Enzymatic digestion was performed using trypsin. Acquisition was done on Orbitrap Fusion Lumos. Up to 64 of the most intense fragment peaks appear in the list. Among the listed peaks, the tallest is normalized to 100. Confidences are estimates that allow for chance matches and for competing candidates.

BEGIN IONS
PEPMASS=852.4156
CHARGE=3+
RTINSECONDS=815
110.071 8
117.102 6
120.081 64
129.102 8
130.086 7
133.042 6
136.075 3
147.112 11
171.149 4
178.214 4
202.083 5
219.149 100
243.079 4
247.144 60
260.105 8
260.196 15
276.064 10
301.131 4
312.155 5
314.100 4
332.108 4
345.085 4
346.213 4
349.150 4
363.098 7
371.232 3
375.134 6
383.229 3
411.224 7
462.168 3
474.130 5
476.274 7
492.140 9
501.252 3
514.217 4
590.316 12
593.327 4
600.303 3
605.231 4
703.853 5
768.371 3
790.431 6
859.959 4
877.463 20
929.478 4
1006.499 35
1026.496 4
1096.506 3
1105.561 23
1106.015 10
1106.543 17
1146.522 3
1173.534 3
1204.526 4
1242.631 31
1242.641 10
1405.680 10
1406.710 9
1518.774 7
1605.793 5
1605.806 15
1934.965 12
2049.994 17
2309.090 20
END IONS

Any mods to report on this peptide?
Yes: carbamidomethylation on C4.

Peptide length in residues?
22 amino acid residues.

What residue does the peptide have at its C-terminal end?
Residue: lysine (K).

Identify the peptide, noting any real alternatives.
1. FVVC(cam)DSELSLYHVESTVNSELK (confidence 0.99)

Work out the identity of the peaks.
{"147.11": "y(1)+", "260.20": "y(2)+", "476.27": "y(4)+", "590.32": "y(5)+", "790.43": "y(7)+", "877.46": "y(8)+", "1006.50": "y(9)+", "1105.56": "y(10)+", "1242.63": "y(11)+", "1405.68": "y(12)+", "1518.77": "y(13)+", "1605.81": "y(14)+", "859.96": "y(15)++", "1934.97": "y(17)+", "2049.99": "y(18)+", "2309.09": "y(20)+", "247.14": "b(2)+", "346.21": "b(3)+", "129.10": "y(1)-H2O+", "130.09": "y(1)-NH3+", "371.23": "y(3)-H2O+", "1096.51": "y(19)-H2O++", "1146.52": "y(20)-NH3++", "219.15": "a(2)+", "202.08": "internal NS", "260.11": "internal VC(cam)", "276.06": "internal C(cam)D", "301.13": "internal YH", "314.10": "internal DSE-H2O", "332.11": "internal DSE", "345.09": "internal C(cam)DS-H2O", "363.10": "internal C(cam)DS", "375.13": "internal VC(cam)D", "462.17": "internal VC(cam)DS", "492.14": "internal C(cam)DSE", "110.07": "imm. H", "120.08": "imm. F", "133.04": "imm. C(cam)", "136.08": "imm. Y"}